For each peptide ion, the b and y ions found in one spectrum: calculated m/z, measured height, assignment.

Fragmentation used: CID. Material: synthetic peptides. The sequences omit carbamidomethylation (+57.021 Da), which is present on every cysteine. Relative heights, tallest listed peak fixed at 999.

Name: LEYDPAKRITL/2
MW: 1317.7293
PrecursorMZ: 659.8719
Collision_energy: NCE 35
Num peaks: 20
233.150 20 y2
243.134 240 b2
399.763 480 y7^2
406.197 30 b3
457.277 60 y8^2
487.259 70 b8^2
502.335 130 y4
521.224 190 b4
538.809 699 y9^2
543.801 90 b9^2
594.325 190 b10^2
603.330 420 y10^2
630.430 90 y5
689.314 20 b6
701.467 40 y6
798.520 999 y7
913.547 120 y8
973.510 20 b8
1076.610 110 y9
1086.594 20 b9

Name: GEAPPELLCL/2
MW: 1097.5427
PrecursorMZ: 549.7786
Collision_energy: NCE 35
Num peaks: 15
187.071 111 b2
258.108 222 b3
292.133 378 y2
355.161 111 b4
405.217 444 y3
452.214 89 b5
518.301 999 y4
581.257 644 b6
647.343 67 y5
694.341 422 b7
744.396 178 y6
807.425 466 b8
841.449 755 y7
912.486 44 y8
967.455 244 b9

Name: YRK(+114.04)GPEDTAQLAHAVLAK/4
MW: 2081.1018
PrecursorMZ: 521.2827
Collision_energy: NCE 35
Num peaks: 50
218.150 20 y2
281.658 20 b3^2
310.169 40 b4^2
317.531 10 y9^3
320.172 180 b2
320.823 20 b7^3
331.234 30 y3
341.210 10 y10^3
355.221 40 y7^2
358.696 60 b5^2
374.893 20 y11^3
411.763 50 y8^2
413.235 30 y12^3
420.870 30 b10^3
423.217 210 b6^2
430.302 50 y4
456.249 30 y13^3
458.565 30 b11^3
475.793 70 y9^2
480.730 170 b7^2
482.244 100 b12^3
488.600 420 y14^3
501.340 360 y5
507.607 999 y15^3
511.311 200 y10^2
527.930 30 b13^3
531.254 40 b8^2
551.609 110 b14^3
562.310 290 b3
566.773 120 b9^2
584.632 60 b15^3
588.320 140 y16^3
619.331 450 b4
622.327 90 b16^3
630.802 120 b10^2
638.398 200 y6
640.353 100 y17^3
646.006 30 b17^3
683.870 90 y13^2
687.344 70 b11^2
709.436 120 y7
716.384 20 b5
722.863 40 b12^2
732.396 110 y14^2
760.907 20 y15^2
822.520 50 y8
826.911 50 b14^2
845.426 20 b6
876.445 90 b15^2
932.987 90 b16^2

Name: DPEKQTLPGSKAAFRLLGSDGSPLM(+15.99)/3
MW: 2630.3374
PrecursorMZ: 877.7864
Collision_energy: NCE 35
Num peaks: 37
279.137 12 y2
342.130 12 b3
376.190 325 y3
463.222 25 y4
470.225 37 b4
520.244 50 y5
598.283 37 b5
635.271 25 y6
662.349 25 b13^2
699.331 25 b6
722.303 37 y7
779.324 250 y8
789.919 25 y15^2
812.415 187 b7
813.934 162 b15^2
833.435 362 y16^2
861.946 62 y17^2
870.476 50 b16^2
892.408 25 y9
910.472 175 y18^2
927.018 425 b17^2
955.528 125 b18^2
966.489 25 b9
999.044 225 b19^2
1005.492 25 y10
1017.538 87 y20^2
1053.521 50 b10
1056.558 325 b20^2
1081.567 112 y21^2
1085.069 87 b21^2
1128.585 999 b22^2
1145.615 75 y22^2
1161.593 12 y11
1177.111 100 b23^2
1210.136 12 y23^2
1233.653 437 b24^2
1308.662 12 y12